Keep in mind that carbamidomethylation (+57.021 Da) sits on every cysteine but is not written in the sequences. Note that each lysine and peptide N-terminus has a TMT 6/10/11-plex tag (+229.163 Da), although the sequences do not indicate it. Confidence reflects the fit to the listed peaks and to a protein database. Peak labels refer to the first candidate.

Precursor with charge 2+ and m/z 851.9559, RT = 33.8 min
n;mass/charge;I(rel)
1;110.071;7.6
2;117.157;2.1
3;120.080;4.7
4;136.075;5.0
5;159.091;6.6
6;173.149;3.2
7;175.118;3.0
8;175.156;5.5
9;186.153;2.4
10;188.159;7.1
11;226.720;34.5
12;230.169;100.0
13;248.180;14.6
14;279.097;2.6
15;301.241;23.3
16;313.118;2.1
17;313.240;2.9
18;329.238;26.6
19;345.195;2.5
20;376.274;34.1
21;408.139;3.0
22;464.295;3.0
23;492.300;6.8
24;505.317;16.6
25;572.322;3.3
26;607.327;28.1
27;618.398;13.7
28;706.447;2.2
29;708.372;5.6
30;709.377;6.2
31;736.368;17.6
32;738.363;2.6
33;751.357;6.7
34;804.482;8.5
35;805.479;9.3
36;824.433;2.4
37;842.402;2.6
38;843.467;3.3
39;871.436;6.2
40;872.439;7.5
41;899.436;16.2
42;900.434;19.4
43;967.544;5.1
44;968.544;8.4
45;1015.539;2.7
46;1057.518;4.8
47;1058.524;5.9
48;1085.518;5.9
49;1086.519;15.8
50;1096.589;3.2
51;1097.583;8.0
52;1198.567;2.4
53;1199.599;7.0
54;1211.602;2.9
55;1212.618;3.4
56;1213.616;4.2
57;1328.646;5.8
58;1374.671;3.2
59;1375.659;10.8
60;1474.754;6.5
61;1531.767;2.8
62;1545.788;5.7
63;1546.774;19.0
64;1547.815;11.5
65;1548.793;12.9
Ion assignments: 376.274 [y1]; 505.317 [y2]; 618.398 [y3]; 804.482 [y4]; 967.544 [y5]; 1096.589 [y6]; 1211.602 [y7]; 1374.671 [y8]; 329.238 [b1]; 492.300 [b2]; 607.327 [b3]; 736.368 [b4]; 899.436 [b5]; 1085.518 [b6]; 301.241 [a1]; 708.372 [a4]; 871.436 [a5]; 1057.518 [a6]; 408.139 [int YDE]; 136.075 [Y immonium]; 159.091 [W immonium]; 230.169 [cleaved tag]; 1058.524 [a6 isotope]; 1212.618 [y7 isotope]; 1213.616 [y7 2nd isotope]
Best match: VYDEYWLEK - 99%
PTMs: only the fixed ones
Formula: C76[13C]8H121N13[15N]2O22
Theoretical neutral mass: 1701.9020 Da
Share of listed intensity explained: 56%
Bonds covered: 8 of 8
Neutral mass: 1701.897 Da
Order not fixed by the main ion series: none

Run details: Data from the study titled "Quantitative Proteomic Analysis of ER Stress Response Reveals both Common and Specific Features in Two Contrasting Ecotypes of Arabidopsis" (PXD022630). This one is from Arabidopsis thaliana. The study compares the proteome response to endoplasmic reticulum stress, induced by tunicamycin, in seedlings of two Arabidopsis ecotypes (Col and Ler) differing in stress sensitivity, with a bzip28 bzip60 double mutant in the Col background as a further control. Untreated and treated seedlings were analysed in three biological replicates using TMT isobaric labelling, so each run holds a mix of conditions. Conditions of this sample: material: whole seedlings. Enzyme: trypsin. Mass spectrometer Q Exactive, fragmentation HCD.